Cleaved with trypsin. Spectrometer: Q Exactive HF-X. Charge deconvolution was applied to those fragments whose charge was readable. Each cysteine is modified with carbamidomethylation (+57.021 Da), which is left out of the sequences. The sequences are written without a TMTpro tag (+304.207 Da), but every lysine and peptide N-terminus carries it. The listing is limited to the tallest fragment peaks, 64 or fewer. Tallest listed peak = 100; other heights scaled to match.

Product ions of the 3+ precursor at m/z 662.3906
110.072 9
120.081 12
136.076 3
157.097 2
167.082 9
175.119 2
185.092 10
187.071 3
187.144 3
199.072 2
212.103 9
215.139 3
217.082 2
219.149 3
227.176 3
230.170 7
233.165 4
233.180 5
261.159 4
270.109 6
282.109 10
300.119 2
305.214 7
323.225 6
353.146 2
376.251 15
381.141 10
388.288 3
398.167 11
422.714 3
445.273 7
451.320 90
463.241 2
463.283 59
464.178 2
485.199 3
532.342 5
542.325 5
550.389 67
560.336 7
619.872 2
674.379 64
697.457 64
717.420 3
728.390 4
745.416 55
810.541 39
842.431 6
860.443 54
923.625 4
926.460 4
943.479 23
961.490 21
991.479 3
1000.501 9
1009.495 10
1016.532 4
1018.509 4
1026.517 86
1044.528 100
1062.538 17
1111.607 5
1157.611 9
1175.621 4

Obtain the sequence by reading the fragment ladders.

Precursor neutral mass is 1984.150 Da (m/z 662.3906, charge state 3+).

y ladder, read from the C-terminal end, beginning with water plus a proton (19.018):
y1 451.320: +432.302 = K(+304.21)
y2 550.389: +99.069 = V
y3 697.457: +147.068 = F
y4 810.541: +113.084 = L/I
y5 923.625: +113.084 = L/I
Final y -> MH+: 1061.53 = a gap that this step does not resolve

b series, N-terminal residue first, counted from a proton (1.007):
b1 376.251: +375.244 = A with the terminal +304.21
b2 463.283: +87.032 = S
b3 560.336: +97.053 = P
b4 674.379: +114.043 = N
b5 745.416: +71.037 = A
b6 860.443: +115.027 = D
b7 961.490: +101.047 = T
b8 1062.538: +101.048 = T
b9 1175.621: +113.083 = L/I

Calculated mass 1984.149 Da; matched peptide ASPNADTTILFVK. The ladders do not distinguish L from I.

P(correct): 99%
Interpreted peaks: 1044.528 [b8-H2O] | 451.320 [y1] | 550.389 [y2] | 697.457 [y3] | 674.379 [b4] | 463.283 [b2] | 745.416 [b5] | 860.443 [b6] | 810.541 [y4] | 943.479 [b7-H2O] | 961.490 [b7] | 1062.538 [b8] | 376.251 [b1] | 120.081 [immonium F] | 398.167 [int(PNAD)] | 185.092 [int(SP)] | 1157.611 [b9-H2O] | 212.103 [int(PN)] | 167.082 [int(SP-H2O)] | 560.336 [b3] | 305.214 [intact tag] | 445.273 [b2-H2O] | 842.431 [b6-H2O] | 542.325 [b3-H2O] | 532.342 [a3] | 233.165 [int(LF-CO)] | 728.390 [b5-NH3] | 923.625 [y5] | 1175.621 [b9] | 261.159 [int(LF)] | 717.420 [a5] | 215.139 [int(TI)] | 227.176 [int(IL)] | 187.071 [int(AD)] | 187.144 [int(TI-CO)] | 157.097 [int(SP-CO)] | 217.082 [int(DT)] | 199.072 [int(DT-H2O)]